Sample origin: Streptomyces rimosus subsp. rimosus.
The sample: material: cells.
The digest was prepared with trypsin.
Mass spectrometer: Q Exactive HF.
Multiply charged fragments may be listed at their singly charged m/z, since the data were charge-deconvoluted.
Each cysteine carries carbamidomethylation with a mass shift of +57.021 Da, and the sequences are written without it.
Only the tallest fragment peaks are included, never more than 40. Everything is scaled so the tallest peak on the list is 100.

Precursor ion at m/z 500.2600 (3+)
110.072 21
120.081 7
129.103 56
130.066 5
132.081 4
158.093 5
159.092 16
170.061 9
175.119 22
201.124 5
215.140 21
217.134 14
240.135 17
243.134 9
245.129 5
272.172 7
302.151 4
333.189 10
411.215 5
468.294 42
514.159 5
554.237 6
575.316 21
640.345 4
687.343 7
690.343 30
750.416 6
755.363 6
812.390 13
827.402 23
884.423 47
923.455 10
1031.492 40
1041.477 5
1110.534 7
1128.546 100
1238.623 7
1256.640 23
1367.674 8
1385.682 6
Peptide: IEKPFGHDLESAR, 0.99
Mods: none
Monoisotopic mass: 1497.7576 Da
Precursor mass error: +0.4 ppm
Share of listed intensity explained: 66%
Bond coverage: 10 of 12
Taxon: Streptomyces rimosus
Observed mass: 1497.758 Da
Specificity: one end was not made by the enzyme
Stretches of unproven order: L9-E10, S11-A12
Ion assignments:
1128.546  y10
884.423  y8
1031.492  y9
690.343  y6
827.402  y7
1256.640  y11
175.119  y1
575.316  y5
110.072  Imm-H
215.140  a2
217.134  internal PF-CO
333.189  y3
243.134  b2
1367.674  y12-H2O
1110.534  y10-H2O
120.081  Imm-F
1238.623  y11-H2O
554.237  internal PFGHD
1385.682  y12
158.093  y1-NH3
245.129  internal PF
302.151  internal PFG